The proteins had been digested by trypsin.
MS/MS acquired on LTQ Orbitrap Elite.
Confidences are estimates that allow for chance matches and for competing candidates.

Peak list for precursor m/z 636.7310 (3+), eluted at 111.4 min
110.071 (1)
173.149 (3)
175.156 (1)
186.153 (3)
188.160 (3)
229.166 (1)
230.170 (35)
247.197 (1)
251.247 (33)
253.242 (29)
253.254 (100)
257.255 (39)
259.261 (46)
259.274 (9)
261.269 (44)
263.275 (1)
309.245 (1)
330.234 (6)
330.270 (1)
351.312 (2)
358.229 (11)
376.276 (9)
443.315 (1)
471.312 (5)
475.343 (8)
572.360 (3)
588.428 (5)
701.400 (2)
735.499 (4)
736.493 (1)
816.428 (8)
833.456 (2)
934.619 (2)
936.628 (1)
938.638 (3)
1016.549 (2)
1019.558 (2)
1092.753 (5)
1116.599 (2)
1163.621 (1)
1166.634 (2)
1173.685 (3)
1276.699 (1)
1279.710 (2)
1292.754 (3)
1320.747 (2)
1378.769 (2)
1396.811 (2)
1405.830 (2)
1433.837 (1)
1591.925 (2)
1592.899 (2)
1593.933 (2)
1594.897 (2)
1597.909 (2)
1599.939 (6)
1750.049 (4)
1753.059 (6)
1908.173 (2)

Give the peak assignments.
230.170 intact tag
330.234 a1+
358.229 b1+
376.276 y1+
443.315 a2+
471.312 b2+
475.343 y2+
572.360 b3+
588.428 y3+
701.400 b4+
735.499 y4+
816.428 b5+
1092.753 y5+
1173.685 b6+
1292.754 a7+
1320.747 b7+
1433.837 b8+
1908.173 precursor+

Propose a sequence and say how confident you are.
1) [+229.1629]-QLTEDK[+229.1629]FIVK[+229.1629] - almost certain, 99%

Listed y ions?
y1, y2, y3, y4 and y5.

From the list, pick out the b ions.
b1, b2, b3, b4, b5, b6, b7 and b8.

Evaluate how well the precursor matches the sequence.
Calculated m/z: 636.7306; error: +0.6 ppm.